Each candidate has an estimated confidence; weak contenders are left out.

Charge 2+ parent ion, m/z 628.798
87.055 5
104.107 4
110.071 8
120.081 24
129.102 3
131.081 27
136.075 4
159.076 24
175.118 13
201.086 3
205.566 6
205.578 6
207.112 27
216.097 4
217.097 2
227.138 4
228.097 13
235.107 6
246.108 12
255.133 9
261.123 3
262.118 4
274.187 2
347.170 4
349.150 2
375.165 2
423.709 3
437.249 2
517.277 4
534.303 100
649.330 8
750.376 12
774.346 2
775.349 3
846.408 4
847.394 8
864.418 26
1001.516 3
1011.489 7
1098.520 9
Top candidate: SASFNTDPYVR (confident)
Mods: none
Elemental formula: C55H81N15O19
Intensity explained: 87%
Backbone bonds with an ion: 9 of 10
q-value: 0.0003
Protein match: Protein argonaute-2 (Ago2, Q8CJG0)
Residues: 386-396
Species: Mus musculus
Precursor neutral mass: 1255.581 Da
Order taken from the database: S1-A2
Fragment assignments:
175.118,y1
274.187,y2
437.249,y3
534.303,y4
649.330,y5
750.376,y6
864.418,y7
1011.489,y8
1098.520,y9
159.076,b2
246.108,b3
517.277,y4-NH3
846.408,y7-H2O
847.394,y7-NH3
423.709,y7-H2O^2
228.097,b3-H2O
375.165,b4-H2O
131.081,a2
207.112,int. SF-CO
216.097,int. NT
217.097,int. SF-H2O
235.107,int. SF
261.123,int. PY
262.118,int. FN
349.150,int. SFN
87.055,Imm-N
120.081,Imm-F
136.075,Imm-Y

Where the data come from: Derived from Mus musculus. Recorded for this sample: treatment: anti-MCCA antibody pull-down. For digestion, trypsin was used. Note that the data were acquired on Q Exactive with HCD fragmentation.